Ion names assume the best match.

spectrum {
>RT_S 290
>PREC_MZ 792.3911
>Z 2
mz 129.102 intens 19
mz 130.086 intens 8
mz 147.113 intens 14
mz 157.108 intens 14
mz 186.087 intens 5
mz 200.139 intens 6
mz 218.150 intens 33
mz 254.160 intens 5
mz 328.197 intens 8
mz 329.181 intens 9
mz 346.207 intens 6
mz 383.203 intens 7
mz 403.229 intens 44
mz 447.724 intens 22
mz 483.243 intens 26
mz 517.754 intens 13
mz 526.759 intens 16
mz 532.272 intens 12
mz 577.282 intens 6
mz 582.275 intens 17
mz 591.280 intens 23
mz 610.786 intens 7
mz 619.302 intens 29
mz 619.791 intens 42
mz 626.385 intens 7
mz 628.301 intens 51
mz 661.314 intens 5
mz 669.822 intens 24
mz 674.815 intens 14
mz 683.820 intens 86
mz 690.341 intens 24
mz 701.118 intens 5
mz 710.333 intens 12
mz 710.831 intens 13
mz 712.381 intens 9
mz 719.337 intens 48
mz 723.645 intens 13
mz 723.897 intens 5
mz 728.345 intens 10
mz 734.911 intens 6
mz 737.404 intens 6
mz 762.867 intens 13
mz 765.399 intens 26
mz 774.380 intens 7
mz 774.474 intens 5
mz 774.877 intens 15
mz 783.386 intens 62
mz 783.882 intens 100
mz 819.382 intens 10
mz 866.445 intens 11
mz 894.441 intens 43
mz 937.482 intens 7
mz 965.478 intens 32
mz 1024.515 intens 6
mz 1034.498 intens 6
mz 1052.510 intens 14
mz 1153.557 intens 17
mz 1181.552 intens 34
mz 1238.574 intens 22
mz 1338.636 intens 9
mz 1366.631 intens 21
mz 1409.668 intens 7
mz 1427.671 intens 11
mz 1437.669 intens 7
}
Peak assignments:
783.882 → prec-NH3^2+
683.820 → b13^2+
783.386 → prec-H2O^2+
719.337 → b14^2+
403.229 → y4
894.441 → b8
619.791 → b12^2+
1181.552 → b11
218.150 → y2
965.478 → b9
619.302 → y6
483.243 → b9^2+
765.399 → b7
690.341 → y7
591.280 → b11^2+
1238.574 → b12
447.724 → b8^2+
1366.631 → b13
129.102 → y1-H2O
1153.557 → a11
582.275 → b11-H2O^2+
526.759 → b10^2+
674.815 → b13-H2O^2+
147.113 → y1
1052.510 → b10
517.754 → b10-H2O^2+
710.831 → b14-NH3^2+
710.333 → b14-H2O^2+
532.272 → y5
866.445 → a8
1427.671 → y14
819.382 → y8
1338.636 → a13
329.181 → y3-NH3
130.086 → y1-NH3
328.197 → y3-H2O
383.203 → b7^2+
610.786 → b12-H2O^2+
1409.668 → y14-H2O
1437.669 → b14
937.482 → a9
200.139 → y2-H2O
346.207 → y3
737.404 → a7
1034.498 → b10-H2O
1024.515 → a10
186.087 → int. GQ
254.160 → b2
Hits: {"RPLSSSHEASEGQAK": 0.99}
PTMs: none | Share of listed intensity explained: 84% | Cleavages seen: 10 of 14 | Protein: Phosphatase and actin regulator 4 (PHACTR4, Q8IZ21) | Observed mass: 1582.768 Da

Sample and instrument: Organism(s): Homo sapiens. The sample: strain: HEK293; material: cells; extract: total proteome; method: SILAC labelling; fraction: 08. Proteolysis: trypsin. Fragmentation used: HCD.